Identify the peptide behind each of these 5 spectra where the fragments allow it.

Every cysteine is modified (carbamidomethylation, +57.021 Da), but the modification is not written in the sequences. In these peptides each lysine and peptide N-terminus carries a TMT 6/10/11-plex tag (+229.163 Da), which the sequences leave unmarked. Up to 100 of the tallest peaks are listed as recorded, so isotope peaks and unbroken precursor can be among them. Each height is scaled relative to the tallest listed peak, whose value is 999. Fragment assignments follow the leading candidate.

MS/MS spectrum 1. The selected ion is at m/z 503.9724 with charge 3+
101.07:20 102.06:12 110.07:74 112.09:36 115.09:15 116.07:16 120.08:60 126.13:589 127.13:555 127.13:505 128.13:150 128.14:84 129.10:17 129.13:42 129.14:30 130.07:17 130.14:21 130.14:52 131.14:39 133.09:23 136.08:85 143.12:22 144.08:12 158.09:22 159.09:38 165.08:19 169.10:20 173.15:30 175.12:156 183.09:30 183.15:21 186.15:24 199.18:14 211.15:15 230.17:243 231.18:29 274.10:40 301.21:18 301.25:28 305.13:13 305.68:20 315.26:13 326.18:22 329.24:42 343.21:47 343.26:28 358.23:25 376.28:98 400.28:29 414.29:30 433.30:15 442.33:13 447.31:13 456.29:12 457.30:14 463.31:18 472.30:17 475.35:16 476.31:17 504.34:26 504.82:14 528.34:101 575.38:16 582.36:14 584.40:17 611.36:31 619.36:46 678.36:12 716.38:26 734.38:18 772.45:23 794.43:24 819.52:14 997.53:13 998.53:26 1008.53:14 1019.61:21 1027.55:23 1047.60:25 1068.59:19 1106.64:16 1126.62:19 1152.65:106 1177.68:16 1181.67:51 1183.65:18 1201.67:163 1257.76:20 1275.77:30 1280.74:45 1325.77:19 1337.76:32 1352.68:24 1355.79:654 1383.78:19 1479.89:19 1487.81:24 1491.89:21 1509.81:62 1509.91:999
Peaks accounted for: no assignments
Assignment: none found

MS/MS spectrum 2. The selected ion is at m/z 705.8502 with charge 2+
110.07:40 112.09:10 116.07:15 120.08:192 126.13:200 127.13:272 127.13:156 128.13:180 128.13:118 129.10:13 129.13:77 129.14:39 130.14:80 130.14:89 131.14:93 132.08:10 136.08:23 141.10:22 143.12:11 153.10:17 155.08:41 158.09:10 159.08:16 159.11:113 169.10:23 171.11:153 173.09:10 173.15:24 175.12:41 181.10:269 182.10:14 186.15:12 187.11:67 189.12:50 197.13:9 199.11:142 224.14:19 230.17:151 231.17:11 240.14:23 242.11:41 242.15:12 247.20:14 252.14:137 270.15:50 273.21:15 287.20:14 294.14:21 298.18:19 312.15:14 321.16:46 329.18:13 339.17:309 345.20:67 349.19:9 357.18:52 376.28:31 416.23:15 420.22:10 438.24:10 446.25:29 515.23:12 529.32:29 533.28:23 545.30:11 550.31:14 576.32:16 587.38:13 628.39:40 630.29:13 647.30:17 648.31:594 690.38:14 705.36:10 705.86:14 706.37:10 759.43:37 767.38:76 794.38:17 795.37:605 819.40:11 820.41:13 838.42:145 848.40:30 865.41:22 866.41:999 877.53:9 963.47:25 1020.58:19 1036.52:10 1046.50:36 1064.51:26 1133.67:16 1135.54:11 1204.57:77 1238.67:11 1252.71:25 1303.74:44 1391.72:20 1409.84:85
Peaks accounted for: 189.12 [y2 +VA], 545.30 [y6], 345.20 [b1 +D], 446.25 [b2 +T], 533.28 [b3 +S], 648.31 [b4 +D], 795.37 [b5 +F], 866.41 [b6 +A], 963.47 [b7 +P], 1064.51 [b8 +T], 1135.54 [b9 +A], 171.11 [y2-H2O], 329.18 [y4-H2O], 630.29 [b4-H2O], 848.40 [b6-H2O], 1046.50 [b8-H2O], 1204.57 [b10-H2O], 767.38 [a5], 838.42 [a6], 1036.52 [a8], 141.10 [internal AP-CO], 155.08 [internal TA-H2O], 159.08 [internal AS], 159.11 [internal SV-CO], 169.10 [internal AP], 173.09 [internal TA], 181.10 [internal PT-H2O], 187.11 [internal SV], 199.11 [internal PT], 252.14 [internal APT-H2O], 270.15 [internal APT], 357.18 [internal PTAS], 120.08 [Imm-F], 230.17 [intact tag], 126.13 [reporter], 127.13 [reporter], 127.13 [reporter], 128.13 [reporter], 128.13 [reporter], 129.13 [reporter], 129.14 [reporter], 130.14 [reporter], 130.14 [reporter], 131.14 [reporter], 182.10 [internal PT-H2O+i], 231.17 [intact tag+i]
Assignment: DTSDFAPTASVA (99%)
Chemical formula: C58[13C]4H96N13[15N]O23
Bonds covered: 10 of 11

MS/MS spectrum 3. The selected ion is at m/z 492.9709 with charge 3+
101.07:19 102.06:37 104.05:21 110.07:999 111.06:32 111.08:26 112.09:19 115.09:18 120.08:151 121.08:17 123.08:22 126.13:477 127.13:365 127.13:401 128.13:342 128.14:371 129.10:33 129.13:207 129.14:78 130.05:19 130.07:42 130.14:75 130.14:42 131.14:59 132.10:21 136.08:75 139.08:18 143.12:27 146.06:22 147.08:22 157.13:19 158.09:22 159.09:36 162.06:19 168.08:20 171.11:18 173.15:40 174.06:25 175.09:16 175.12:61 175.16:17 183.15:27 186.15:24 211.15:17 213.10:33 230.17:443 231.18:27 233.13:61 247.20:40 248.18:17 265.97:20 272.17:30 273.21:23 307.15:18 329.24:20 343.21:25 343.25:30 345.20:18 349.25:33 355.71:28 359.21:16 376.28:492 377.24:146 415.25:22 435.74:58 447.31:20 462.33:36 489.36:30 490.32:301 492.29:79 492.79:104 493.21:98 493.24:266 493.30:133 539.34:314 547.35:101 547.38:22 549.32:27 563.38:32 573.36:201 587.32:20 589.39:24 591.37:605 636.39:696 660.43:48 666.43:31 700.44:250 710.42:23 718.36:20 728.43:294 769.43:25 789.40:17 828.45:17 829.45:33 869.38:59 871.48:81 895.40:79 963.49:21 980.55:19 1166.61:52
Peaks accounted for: 376.28 [y1 +K], 539.34 [y2 +Y], 636.39 [y3 +P], 377.24 [b1 +F], 490.32 [b2 +I], 591.37 [b3 +T], 728.43 [b4 +H], 573.36 [b3-H2O], 710.42 [b4-H2O], 355.71 [b4-H2O^2], 349.25 [a1], 462.33 [a2], 563.38 [a3], 700.44 [a4], 183.15 [internal IP-CO], 211.15 [internal IP], 110.07 [Imm-H], 120.08 [Imm-F], 136.08 [Imm-Y], 230.17 [intact tag], 126.13 [reporter], 127.13 [reporter], 127.13 [reporter], 128.13 [reporter], 128.14 [reporter], 129.13 [reporter], 129.14 [reporter], 130.14 [reporter], 130.14 [reporter], 131.14 [reporter], 111.08 [Imm-H+i], 121.08 [Imm-F+i], 231.18 [intact tag+i]
Assignment: FITHIPYK (99%)
Chemical formula: C67[13C]8H115N13[15N]2O15
Bonds covered: 7 of 7

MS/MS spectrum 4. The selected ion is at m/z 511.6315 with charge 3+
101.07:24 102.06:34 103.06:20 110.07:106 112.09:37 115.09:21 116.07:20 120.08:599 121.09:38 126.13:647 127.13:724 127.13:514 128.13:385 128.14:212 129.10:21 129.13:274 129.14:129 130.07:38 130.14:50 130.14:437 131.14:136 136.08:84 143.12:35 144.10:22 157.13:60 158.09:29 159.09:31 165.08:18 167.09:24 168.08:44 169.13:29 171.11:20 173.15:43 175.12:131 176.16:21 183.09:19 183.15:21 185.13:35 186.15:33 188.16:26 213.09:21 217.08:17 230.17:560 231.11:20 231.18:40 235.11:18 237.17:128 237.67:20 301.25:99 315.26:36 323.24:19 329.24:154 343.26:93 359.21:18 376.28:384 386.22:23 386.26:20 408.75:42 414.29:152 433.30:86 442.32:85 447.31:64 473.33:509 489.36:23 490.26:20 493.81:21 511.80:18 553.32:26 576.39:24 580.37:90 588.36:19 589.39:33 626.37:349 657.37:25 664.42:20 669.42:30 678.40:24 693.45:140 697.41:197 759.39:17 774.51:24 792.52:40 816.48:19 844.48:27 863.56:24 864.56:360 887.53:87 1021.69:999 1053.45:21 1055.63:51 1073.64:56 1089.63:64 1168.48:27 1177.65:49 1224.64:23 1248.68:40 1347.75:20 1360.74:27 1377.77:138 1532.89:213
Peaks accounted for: 376.28 [y1 +K], 473.33 [y2 +P], 237.17 [y2^2], 588.36 [y3 +D], 343.26 [b1 +L], 414.29 [b2 +A], 626.37 [b4 +PD], 697.41 [b5 +A], 844.48 [b6 +F], 315.26 [a1], 669.42 [a5], 816.48 [a6], 120.08 [Imm-F], 230.17 [intact tag], 126.13 [reporter], 127.13 [reporter], 127.13 [reporter], 128.13 [reporter], 128.14 [reporter], 129.13 [reporter], 129.14 [reporter], 130.14 [reporter], 130.14 [reporter], 131.14 [reporter], 121.09 [Imm-F+i], 231.18 [intact tag+i], 237.67 [y2^2+i]
Assignment: LAPDAFTDPK (99%)
Chemical formula: C65[13C]8H115N13[15N]2O20
Bonds covered: 8 of 9

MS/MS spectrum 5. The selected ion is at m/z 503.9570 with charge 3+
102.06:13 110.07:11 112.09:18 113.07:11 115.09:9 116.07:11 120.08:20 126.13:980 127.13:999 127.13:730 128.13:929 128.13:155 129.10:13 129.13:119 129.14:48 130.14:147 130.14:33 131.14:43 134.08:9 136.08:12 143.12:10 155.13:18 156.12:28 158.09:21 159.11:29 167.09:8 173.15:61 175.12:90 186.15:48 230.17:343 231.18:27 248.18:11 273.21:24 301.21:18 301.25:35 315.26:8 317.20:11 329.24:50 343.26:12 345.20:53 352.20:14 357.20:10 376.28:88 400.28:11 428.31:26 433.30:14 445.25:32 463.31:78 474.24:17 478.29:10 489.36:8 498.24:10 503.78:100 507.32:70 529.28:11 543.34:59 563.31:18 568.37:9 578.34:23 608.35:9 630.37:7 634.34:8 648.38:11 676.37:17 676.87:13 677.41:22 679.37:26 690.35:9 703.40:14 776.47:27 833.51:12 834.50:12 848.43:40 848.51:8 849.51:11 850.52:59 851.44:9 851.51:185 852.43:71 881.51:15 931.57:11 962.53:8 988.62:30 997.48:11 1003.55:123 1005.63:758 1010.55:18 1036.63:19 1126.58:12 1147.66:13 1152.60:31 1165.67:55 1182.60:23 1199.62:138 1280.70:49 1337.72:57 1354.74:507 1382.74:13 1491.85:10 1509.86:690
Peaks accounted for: 376.28 [y1 +K], 507.32 [y2 +M], 679.37 [y4 +GD], 1036.63 [y5 +K], 1165.67 [y6 +E], 345.20 [b1 +D], 474.24 [b2 +E], 1003.55 [b5 +KGD], 1147.66 [y6-H2O], 317.20 [a1], 1509.86 [prec], 102.06 [Imm-E], 230.17 [intact tag], 126.13 [reporter], 127.13 [reporter], 127.13 [reporter], 128.13 [reporter], 128.13 [reporter], 129.13 [reporter], 129.14 [reporter], 130.14 [reporter], 130.14 [reporter], 131.14 [reporter], 231.18 [intact tag+i]
Assignment: DEKGDMK (70%)

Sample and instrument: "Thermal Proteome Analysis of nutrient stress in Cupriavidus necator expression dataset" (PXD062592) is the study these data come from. Sampled organism(s): Cupriavidus necator H16. The study examines how Cupriavidus necator H16 responds to nitrogen limitation, which induces PHA bioplastic production. Cells were grown 48 h in minimal gluconate medium with full or limited ammonium. They were compared by expression proteomics and by TMT-labelled thermal proteome profiling of intact cells across a heat gradient. The enzyme used for digestion was trypsin. Measured on Q Exactive. Multiply charged fragments may be listed at their singly charged m/z, since the data were charge-deconvoluted.